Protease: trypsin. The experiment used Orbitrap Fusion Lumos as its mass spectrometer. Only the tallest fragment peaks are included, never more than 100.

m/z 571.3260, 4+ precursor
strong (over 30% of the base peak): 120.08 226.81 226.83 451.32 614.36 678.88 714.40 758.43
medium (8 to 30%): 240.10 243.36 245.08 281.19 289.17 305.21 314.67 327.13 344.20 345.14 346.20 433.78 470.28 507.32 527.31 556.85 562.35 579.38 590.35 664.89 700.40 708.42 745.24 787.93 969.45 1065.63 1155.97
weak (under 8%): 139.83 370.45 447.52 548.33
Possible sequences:
1. [+304.2071]-EK[+304.2071]FVDEAFEQK[+304.2071] [0.99]
Mods: a TMTpro tag on the N-terminus, a TMTpro tag on K2 and a TMTpro tag on K11 | Molecular formula: C86[13C]21H167N17[15N]6O30 | Backbone bonds with an ion: 9 of 10 | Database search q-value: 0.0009 | Neutral mass: 2281.275 Da | Order taken from the database: E1-K2
Labelled peaks: 451.32 -> y1 +K[+304.2071]; 579.38 -> y2 +Q; 708.42 -> y3 +E; 433.78 -> b2²⁺ +[+304.2071]-EK[+304.2071]; 507.32 -> b3²⁺ +F; 556.85 -> b4²⁺ +V; 614.36 -> b5²⁺ +D; 678.88 -> b6²⁺ +E; 714.40 -> b7²⁺ +A; 787.93 -> b8²⁺ +F; 562.35 -> y2-NH3; 346.20 -> y3-NH3²⁺; 548.33 -> b4-NH3²⁺; 245.08 -> internal DE; 120.08 -> imm. F; 305.21 -> whole tag